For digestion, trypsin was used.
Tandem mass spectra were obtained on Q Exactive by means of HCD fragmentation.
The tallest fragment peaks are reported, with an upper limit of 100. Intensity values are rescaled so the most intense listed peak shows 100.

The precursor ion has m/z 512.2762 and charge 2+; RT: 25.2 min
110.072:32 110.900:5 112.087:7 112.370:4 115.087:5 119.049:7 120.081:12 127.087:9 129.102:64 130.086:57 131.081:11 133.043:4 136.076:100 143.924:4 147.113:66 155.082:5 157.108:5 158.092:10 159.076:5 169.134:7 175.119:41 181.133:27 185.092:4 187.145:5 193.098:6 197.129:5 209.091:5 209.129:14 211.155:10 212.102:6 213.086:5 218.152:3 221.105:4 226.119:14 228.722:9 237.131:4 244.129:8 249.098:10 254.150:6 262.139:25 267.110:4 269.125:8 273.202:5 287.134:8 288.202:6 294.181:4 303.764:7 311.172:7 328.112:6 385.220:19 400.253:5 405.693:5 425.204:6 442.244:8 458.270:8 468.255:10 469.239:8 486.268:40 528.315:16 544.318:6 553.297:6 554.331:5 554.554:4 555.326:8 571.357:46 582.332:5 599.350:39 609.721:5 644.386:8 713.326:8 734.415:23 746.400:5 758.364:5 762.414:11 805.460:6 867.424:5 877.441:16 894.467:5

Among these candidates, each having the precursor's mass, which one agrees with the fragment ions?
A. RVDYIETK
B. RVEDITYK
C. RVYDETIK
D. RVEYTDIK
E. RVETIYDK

E. Matched b and y ions per candidate: 2 for A, 3 for B, 2 for C, 3 for D and 8 for E.

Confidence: 0.99
Ions assigned: 112.09 (immonium R-NH3), 129.10 (y1-H2O), 130.09 (y1-NH3), 136.08 (immonium Y), 147.11 (y1), 244.13 (y2-H2O), 262.14 (y2), 385.22 (b3), 425.20 (y3), 458.27 (a4), 468.26 (b4-H2O), 469.24 (b4-NH3), 486.27 (b4), 571.36 (a5), 599.35 (b5), 734.42 (a6), 762.41 (b6), 877.44 (b7)